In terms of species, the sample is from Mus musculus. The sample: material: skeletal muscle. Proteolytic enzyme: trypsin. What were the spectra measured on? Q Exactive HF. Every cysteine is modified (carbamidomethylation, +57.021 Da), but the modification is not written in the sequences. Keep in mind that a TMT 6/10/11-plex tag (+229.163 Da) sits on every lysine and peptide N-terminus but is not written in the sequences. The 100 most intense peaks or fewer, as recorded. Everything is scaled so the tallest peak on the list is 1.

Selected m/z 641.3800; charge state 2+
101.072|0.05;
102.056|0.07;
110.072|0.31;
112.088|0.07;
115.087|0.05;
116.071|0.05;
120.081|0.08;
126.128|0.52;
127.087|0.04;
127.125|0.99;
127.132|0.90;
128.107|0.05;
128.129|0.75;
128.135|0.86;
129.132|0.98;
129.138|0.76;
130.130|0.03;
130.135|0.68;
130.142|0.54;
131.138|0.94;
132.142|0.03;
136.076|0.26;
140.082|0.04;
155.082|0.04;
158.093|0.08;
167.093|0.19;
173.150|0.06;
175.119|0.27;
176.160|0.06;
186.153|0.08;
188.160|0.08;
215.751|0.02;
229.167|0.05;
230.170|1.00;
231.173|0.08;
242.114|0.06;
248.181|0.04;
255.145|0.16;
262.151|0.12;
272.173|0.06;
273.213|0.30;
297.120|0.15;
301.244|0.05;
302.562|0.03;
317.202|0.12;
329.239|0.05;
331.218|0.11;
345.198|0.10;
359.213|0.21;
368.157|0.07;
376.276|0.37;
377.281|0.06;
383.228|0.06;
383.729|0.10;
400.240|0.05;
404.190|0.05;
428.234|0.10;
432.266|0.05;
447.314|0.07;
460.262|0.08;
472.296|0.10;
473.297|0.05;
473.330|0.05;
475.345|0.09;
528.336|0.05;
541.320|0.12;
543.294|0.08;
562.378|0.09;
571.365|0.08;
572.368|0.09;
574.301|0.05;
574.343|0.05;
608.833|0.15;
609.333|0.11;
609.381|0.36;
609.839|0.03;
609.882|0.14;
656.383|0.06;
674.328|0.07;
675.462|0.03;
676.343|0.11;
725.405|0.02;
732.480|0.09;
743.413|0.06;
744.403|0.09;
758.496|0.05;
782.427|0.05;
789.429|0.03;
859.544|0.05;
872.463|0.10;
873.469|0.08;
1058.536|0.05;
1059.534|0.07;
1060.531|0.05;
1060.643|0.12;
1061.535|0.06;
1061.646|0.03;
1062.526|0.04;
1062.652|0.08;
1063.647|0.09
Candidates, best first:
  ETM(ox)LSVK [0.90]
Chemical formula: C50[13C]8H102N10[15N]2O17S | Theoretical neutral mass: 1280.7416 Da | Error: +3.0 ppm | Matched intensity: 65% | Bonds covered: 6 of 6 | Protein: Mast cell carboxypeptidase A (Cpa3, P15089) | Position in protein: 400-406 | Species: Mus musculus | Measured neutral mass: 1280.745 Da | Residues whose order the peaks leave open: none
Interpreted peaks: {"230.17": "whole tag", "127.13": "tag reporter", "129.13": "tag reporter", "131.14": "tag reporter", "127.13": "tag reporter", "128.14": "tag reporter", "129.14": "tag reporter", "128.13": "tag reporter", "130.14": "tag reporter", "130.14": "tag reporter", "126.13": "tag reporter", "376.28": "y_1", "609.38": "precursor-CH4SO^2", "359.21": "b_1", "609.88": "precursor-CH4SO^2 M+1", "331.22": "a_1", "562.38": "y_3", "475.35": "y_2", "460.26": "b_2", "231.17": "whole tag M+1", "102.06": "immonium E", "377.28": "y_1 M+1", "743.41": "b_5-CH4SO", "656.38": "b_4-CH4SO", "859.54": "y_6-CH4SO", "758.50": "y_5-CH4SO", "432.27": "a_2", "130.13": "tag reporter", "675.46": "y_4", "132.14": "tag reporter M+1"}